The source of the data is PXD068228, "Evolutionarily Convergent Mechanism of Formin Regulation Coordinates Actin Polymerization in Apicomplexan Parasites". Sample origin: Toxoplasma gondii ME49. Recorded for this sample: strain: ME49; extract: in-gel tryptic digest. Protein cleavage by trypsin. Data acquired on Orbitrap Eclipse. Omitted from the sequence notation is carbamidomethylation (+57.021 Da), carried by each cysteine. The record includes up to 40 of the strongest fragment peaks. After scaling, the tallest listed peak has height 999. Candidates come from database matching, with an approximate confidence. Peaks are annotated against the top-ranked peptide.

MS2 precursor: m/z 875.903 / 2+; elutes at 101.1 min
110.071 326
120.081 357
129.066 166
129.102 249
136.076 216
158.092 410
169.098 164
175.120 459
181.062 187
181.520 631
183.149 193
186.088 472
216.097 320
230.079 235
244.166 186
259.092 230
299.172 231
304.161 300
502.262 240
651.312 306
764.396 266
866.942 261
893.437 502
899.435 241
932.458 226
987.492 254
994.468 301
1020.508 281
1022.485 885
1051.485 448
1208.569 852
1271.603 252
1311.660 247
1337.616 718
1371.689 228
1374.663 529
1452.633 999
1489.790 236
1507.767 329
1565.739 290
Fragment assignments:
ion	m/z
y1 +R	175.120
y2 +E	304.161
y5 +AFE	651.312
y6 +L	764.396
y7 +E	893.437
y8 +E	1022.485
y9 +W	1208.569
y10 +E	1337.616
y11 +D	1452.633
y12 +L	1565.739
b2 +NA	186.088
b3 +L	299.172
a2	158.092
int(EE)	259.092
F immonium	120.081
Interpretation: NALDEWEELAFEER
How sure: very high, 99%
Elemental formula: C77H111N19O28; Monoisotopic mass: 1749.7846 Da; Explained intensity: 51%; Backbone bonds with an ion: 10 of 13; Protein match: ATP-dependent RNA helicase (TGME49_205540, S8GDR3); Organism: Toxoplasma gondii; Precursor neutral mass: 1749.791 Da